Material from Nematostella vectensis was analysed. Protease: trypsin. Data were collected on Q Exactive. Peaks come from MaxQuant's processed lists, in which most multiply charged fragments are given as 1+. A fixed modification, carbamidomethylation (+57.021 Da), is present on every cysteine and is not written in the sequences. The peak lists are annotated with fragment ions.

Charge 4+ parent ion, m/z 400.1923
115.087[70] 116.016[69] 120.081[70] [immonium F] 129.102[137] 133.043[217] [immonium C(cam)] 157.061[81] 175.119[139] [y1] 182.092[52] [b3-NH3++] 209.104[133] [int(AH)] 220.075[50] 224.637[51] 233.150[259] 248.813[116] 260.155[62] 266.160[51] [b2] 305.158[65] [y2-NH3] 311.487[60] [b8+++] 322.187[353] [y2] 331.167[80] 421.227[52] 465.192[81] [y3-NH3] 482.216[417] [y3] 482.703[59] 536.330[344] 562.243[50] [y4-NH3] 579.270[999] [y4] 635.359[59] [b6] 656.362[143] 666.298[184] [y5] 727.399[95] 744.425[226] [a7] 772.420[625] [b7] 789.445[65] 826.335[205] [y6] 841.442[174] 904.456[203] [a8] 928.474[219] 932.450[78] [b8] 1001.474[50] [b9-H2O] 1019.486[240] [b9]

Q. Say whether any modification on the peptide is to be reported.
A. None to report.

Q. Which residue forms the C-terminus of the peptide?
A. R (arginine).

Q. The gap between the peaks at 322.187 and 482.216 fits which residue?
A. That is a gap of 160.029, so it matches cysteine (C) with carbamidomethylation (residue mass 160.031).

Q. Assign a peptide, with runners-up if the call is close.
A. {"HKNLAAHCSPCFR": 0.99}

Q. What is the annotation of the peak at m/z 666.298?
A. The peak at m/z 666.298 is assigned to y5, which represents the last 5 residues (SPCFR), charge 1+.

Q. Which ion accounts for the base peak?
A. Ion: y4. m/z: 579.270. Corresponds to the last 4 residues (PCFR), charge 1+.

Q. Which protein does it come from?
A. Small ribosomal subunit protein uS17 (NEMVEDRAFT_v1g239074, A7RL80), residues 104 to 116.

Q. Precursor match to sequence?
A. Calc. m/z 400.1923, error -0.1 ppm.